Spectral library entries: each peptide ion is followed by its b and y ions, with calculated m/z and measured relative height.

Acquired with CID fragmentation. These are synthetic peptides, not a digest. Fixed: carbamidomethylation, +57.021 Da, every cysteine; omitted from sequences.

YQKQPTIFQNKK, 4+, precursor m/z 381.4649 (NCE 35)
130.4218 9 y3 3+
147.1128 18 y1
173.1079 1 y4 3+
195.1290 5 y3 2+
222.1308 1 y5 3+
259.1583 1 y4 2+
274.6450 9 b4 2+
275.2078 11 y2
292.1292 28 b2
323.1714 3 b5 2+
325.8589 57 y8 3+
332.6925 22 y5 2+
368.5451 91 y9 3+
389.2345 17 y6 2+
389.2507 17 y3
411.2434 97 y10 3+
420.2242 13 b3
430.2372 4 b7 2+
439.7584 16 y7 2+
453.9296 16 y11 3+
459.5822 24 b11 3+
488.2847 100 y8 2+
503.7715 2 b8 2+
517.3093 4 y4
548.2827 11 b4
552.3140 4 y9 2+
616.3615 3 y10 2+
664.3777 5 y5
680.3908 1 y11 2+
688.8697 1 b11 2+
746.3832 1 b6
777.4617 1 y6
859.4672 1 b7
878.5094 1 y7
1006.5356 1 b8

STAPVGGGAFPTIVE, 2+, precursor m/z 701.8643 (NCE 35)
247.1288 16 y2
260.1241 2 b3
357.1768 1 b4
360.2129 2 y3
456.2453 24 b5
461.2606 1 y4
513.2667 5 b6
558.3134 100 y5
570.2882 19 b7
627.3097 14 b8
705.3818 1 y6
776.4189 6 y7
833.4404 10 y8
845.4152 86 b10
890.4618 5 y9
942.4680 2 b11
947.4833 56 y10
1043.5156 6 b12
1046.5516 1 y11
1143.6045 15 y12
1156.5997 62 b13
1214.6416 1 y13
1255.6681 18 b14
1315.6892 1 y14

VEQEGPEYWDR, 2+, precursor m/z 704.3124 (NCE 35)
229.1183 6 b2
290.1459 11 y2
357.1768 12 b3
384.6692 1 y5 2+
433.1956 3 y6 2+
461.7063 5 y7 2+
476.2252 39 y3
486.2195 21 b4
526.2276 4 y8 2+
543.2409 13 b5
590.2569 79 y9 2+
639.2885 30 y4
640.2937 7 b6
654.7782 7 y10 2+
768.3311 2 y5
769.3363 8 b7
865.3839 54 y6
922.4053 100 y7
932.3996 11 b8
1051.4480 37 y8
1118.4789 6 b9
1179.5065 16 y9
1233.5059 4 b10
1308.5491 1 y10

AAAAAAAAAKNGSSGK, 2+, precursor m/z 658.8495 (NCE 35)
214.1186 2 b3
285.1557 11 b4
291.1663 7 y3
356.1928 18 b5
427.2299 15 b6
435.2198 3 y5
470.2540 6 b12 2+
498.2671 15 b7
516.7753 7 y12 2+
549.2627 21 y6
552.2938 2 y13 2+
585.7968 4 b15 2+
587.8124 19 y14 2+
623.3309 16 y15 2+
640.3413 100 b9
677.3577 13 y7
748.3948 22 y8
768.4363 6 b10
819.4319 24 y9
882.4792 2 b11
890.4690 23 y10
961.5061 27 y11
1032.5432 10 y12
1245.6545 2 y15

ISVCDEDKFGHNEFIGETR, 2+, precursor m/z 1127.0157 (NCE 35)
405.2092 6 y3
460.2224 2 b4
462.2307 26 y4
551.7675 1 y9 2+
575.2494 19 b5
575.3148 19 y5
576.2555 5 b10 2+
580.2782 1 y10 2+
701.8065 1 b12 2+
704.2920 4 b6
717.8599 15 y12 2+
722.3832 35 y6
766.3278 2 b13 2+
775.3734 7 y13 2+
819.3189 19 b7
839.8619 19 b14 2+
839.8947 19 y14 2+
851.4258 18 y7
896.4040 3 b15 2+
897.4081 7 y15 2+
924.9147 1 b16 2+
947.4139 10 b8
965.4687 49 y8
977.4234 21 y16 2+
989.4360 1 b17 2+
1026.9576 22 y17 2+
1039.9598 1 b18 2+
1070.4736 11 y18 2+
1094.4823 31 b9
1102.5276 36 y9
1151.5038 6 b10
1159.5491 100 y10
1288.5626 29 b11
1306.6174 71 y11
1402.6056 10 b12
1434.7124 72 y12
1531.6482 16 b13
1549.7394 18 y13
1678.7166 20 b14
1678.7820 20 y14
1791.8007 14 b15
1793.8090 7 y15
1848.8221 2 b16
1953.8396 1 y16
1977.8647 11 b17

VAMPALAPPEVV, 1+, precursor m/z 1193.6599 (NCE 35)
346.1973 1 y3
399.2061 1 b4
443.2500 2 y4
470.2432 1 b5
540.3028 100 y5
583.3272 2 b6
611.3399 9 y6
654.3643 9 b7
724.4240 3 y7
751.4171 2 b8
795.4611 3 y8
848.4698 1 b9
892.5139 13 y9
977.5125 3 b10
1023.5543 5 y10
1076.5809 27 b11
1094.5914 1 y11

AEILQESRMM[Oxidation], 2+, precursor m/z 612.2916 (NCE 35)
201.0870 16 b2
297.0937 62 y2
314.1711 50 b3
335.1384 1 y5 2+
399.1677 19 y6 2+
427.2551 33 b4
453.1948 43 y3
455.7097 12 y7 2+
464.2484 6 b8 2+
512.2517 51 y8 2+
529.7686 5 b9 2+
540.2269 72 y4
555.3137 28 b5
576.7730 3 y9 2+
669.2695 89 y5
684.3563 32 b6
771.3883 18 b7
797.3281 100 y6
910.4121 51 y7
927.4894 98 b8
1023.4962 12 y8
1058.5299 48 b9
1152.5387 1 y9

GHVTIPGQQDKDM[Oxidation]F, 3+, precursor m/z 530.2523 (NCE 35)
166.0863 5 y1
195.0876 1 b2
198.1055 1 b4 2+
278.6254 1 y4 2+
294.1561 2 b3
303.1739 1 b6 2+
313.1216 2 y2
331.6847 1 b7 2+
395.7140 15 b8 2+
400.1682 9 y6 2+
428.1486 1 y3
459.7432 10 b9 2+
464.1975 3 y7 2+
492.7082 3 y8 2+
508.2878 28 b5
541.2346 22 y9 2+
556.2436 3 y4
581.3042 2 b11 2+
597.7766 1 y10 2+
605.3406 1 b6
638.8177 7 b12 2+
648.3005 2 y11 2+
662.3621 4 b7
671.2705 13 y5
712.3354 100 b13 2+
766.3641 1 y13 2+
790.4206 5 b8
799.3291 15 y6
927.3876 1 y7
984.4091 1 y8

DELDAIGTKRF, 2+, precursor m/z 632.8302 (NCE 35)
245.0768 23 b2
304.6794 2 y5 2+
322.1874 7 y2
358.1609 9 b3
361.2214 2 y6 2+
396.7400 18 y7 2+
450.2823 6 y3
454.2534 16 y8 2+
472.2402 1 b9 2+
473.1878 14 b4
510.7955 48 y9 2+
544.2249 25 b5
550.2908 36 b10 2+
551.3300 15 y4
575.3168 53 y10 2+
608.3515 100 y5
657.3090 5 b6
714.3304 1 b7
721.4355 35 y6
792.4727 42 y7
815.3781 1 b8
907.4996 28 y8
943.4731 1 b9
1020.5837 7 y9
1099.5742 1 b10
1149.6262 1 y10

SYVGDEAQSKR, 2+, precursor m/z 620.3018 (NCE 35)
175.1190 1 y1
251.1026 19 b2
295.1745 1 y5 2+
303.2139 2 y2
350.1711 7 b3
359.6957 5 y6 2+
390.2459 10 y3
407.1925 1 b4
417.2092 3 y7 2+
445.7200 26 y8 2+
495.2542 100 y9 2+
518.3045 9 y4
522.2195 6 b5
533.2460 1 b10 2+
576.7858 10 y10 2+
589.3416 19 y5
651.2620 2 b6
718.3842 31 y6
722.2991 2 b7
833.4112 15 y7
850.3577 1 b8
890.4326 67 y8
937.3898 1 b9
989.5010 26 y9
1065.4847 2 b10
1152.5643 1 y10

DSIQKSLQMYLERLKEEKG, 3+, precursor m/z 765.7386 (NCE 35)
286.6556 1 b5 2+
316.1503 3 b3
330.1716 1 b6 2+
333.1768 5 y3
352.2029 1 y6 2+
430.2534 3 y7 2+
444.2089 10 b4
462.2195 5 y4
494.7747 2 y8 2+
516.2631 2 b9 2+
551.3168 2 y9 2+
572.3038 3 b5
590.3144 3 y5
597.7948 1 b10 2+
632.8484 5 y10 2+
659.3359 6 b6
698.3687 27 y11 2+
703.3985 6 y6
772.4199 2 b7
796.9087 6 b13 2+
818.9400 15 y13 2+
853.4507 14 b14 2+
859.4996 5 y7
862.4560 100 y14 2+
900.4785 4 b8
926.5035 80 y15 2+
982.0195 41 b16 2+
988.5422 7 y8
990.5328 43 y16 2+
1031.5190 2 b9
1046.5408 39 b17 2+
1047.0748 39 y17 2+
1090.5908 1 y18 2+
1101.6262 5 y9
1110.5883 1 b18 2+
1194.5823 1 b10
1264.6896 4 y10
1307.6664 1 b11
1395.7301 1 y11
1436.7090 1 b12
1523.7887 1 y12
1592.8101 1 b13
1705.8942 1 b14